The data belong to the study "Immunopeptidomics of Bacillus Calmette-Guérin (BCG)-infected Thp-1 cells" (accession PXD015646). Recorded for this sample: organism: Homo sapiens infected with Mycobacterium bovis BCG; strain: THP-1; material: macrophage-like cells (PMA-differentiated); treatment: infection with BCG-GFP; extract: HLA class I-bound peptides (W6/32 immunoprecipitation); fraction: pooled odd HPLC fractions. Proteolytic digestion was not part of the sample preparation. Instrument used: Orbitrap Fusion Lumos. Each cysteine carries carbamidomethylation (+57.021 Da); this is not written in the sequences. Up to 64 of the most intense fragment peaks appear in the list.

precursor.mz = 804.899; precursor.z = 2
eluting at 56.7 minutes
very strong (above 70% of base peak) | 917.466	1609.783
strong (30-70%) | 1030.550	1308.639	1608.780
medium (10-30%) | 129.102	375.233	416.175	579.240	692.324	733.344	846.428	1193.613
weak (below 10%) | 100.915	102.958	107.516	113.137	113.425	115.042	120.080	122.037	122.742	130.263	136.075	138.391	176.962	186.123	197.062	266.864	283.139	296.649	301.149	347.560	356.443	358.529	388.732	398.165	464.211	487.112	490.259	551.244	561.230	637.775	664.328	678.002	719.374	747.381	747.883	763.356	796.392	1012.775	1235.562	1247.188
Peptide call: DGKDYIALNEDLRS
Reliability: likely
Close rivals: DGKDYLALNEDLRS - unlikely
These differ only by I and L, which have the same mass.
Neutral mass: 1607.783 Da
Explained peaks for the first candidate: [(136.075, "immonium Y"), (186.123, "int GK"), (283.139, "b3-H2O"), (301.149, "b3"), (375.233, "y3"), (398.165, "b4-H2O"), (416.175, "b4"), (464.211, "int GKDY"), (490.259, "y4"), (551.244, "a5"), (561.230, "b5-H2O"), (579.240, "b5"), (664.328, "a6"), (692.324, "b6"), (733.344, "y6"), (747.381, "y13²⁺"), (763.356, "b7"), (846.428, "y7"), (917.466, "y8"), (1030.550, "y9"), (1193.613, "y10"), (1308.639, "y11"), (1608.780, "parent")]